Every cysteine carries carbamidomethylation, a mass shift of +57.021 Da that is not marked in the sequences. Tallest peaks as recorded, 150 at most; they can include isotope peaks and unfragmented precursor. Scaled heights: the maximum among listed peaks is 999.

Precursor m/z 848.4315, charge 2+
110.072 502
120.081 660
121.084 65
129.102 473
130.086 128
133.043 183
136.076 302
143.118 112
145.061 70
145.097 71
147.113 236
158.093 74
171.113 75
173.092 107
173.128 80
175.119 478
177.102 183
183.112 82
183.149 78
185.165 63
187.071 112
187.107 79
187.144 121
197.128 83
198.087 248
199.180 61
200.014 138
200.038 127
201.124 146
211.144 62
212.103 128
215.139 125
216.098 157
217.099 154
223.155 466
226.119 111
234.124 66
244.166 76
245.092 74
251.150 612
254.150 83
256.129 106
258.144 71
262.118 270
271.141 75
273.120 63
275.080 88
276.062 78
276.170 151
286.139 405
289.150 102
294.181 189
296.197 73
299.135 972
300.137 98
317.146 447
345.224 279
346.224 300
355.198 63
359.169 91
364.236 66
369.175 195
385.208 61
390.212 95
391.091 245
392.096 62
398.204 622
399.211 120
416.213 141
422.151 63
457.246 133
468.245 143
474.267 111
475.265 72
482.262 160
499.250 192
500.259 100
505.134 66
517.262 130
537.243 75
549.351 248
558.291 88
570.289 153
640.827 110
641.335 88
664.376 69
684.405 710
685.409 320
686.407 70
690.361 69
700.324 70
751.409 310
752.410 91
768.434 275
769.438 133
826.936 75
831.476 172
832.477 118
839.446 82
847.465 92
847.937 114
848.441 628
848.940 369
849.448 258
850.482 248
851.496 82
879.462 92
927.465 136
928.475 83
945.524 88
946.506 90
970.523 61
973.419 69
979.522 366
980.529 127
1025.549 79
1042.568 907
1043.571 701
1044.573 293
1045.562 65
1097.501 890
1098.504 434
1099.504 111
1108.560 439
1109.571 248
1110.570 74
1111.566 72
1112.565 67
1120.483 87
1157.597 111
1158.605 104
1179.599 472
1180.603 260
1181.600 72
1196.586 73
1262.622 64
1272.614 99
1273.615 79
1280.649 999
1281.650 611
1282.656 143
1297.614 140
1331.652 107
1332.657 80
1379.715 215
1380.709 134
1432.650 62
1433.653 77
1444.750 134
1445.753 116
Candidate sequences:
1. [+43.0058]-TATVTAEEVSDFVKR (high, 90%)
PTMs: carbamylation on the N-terminus | Chemical formula: C72H118N20O27 | Matched intensity: 35% | Bonds covered: 12 of 14 | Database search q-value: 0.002 | Protein's organism: Tenebrio molitor | Order not fixed by the main ion series: F12-K14
Interpreted peaks: 120.081: imm. F; 121.084: imm. F 13C; 145.061: b1; 158.093: y1-NH3; 175.119: y1; 198.087: b2-H2O; 216.098: b2; 289.150: a3; 299.135: b3-H2O; 300.137: b3-H2O 13C; 317.146: b3; 398.204: b4-H2O; 399.211: b4-H2O 13C; 416.213: b4; 499.250: b5-H2O; 517.262: b5; 549.351: y4; 570.289: b6-H2O; 640.827: y11 2+; 664.376: y5; 690.361: y12 2+; 751.409: y6; 752.410: y6 13C; 850.482: y7; 979.522: y8; 980.529: y8 13C; 1108.560: y9; 1109.571: y9 13C; 1110.570: y9 13C2; 1111.566: y9 13C3; 1179.599: y10; 1180.603: y10 13C; 1181.600: y10 13C2; 1280.649: y11; 1281.650: y11 13C; 1282.656: y11 13C2; 1379.715: y12; 1380.709: y12 13C

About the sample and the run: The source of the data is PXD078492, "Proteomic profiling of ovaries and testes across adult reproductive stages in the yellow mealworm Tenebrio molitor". The sample material stems from Tenebrio molitor. The study profiles the proteomes of adult yellow mealworm gonads to follow reproductive ageing. Ovaries and testes were taken from one eclosion cohort at 1, 20 and 50 days after eclosion: newly emerged adults, peak oviposition and post-peak. Sample details: material: ovary; time: 1 days post-eclosion. The digestion used trypsin. Spectra from Q Exactive HF, fragmentation method HCD.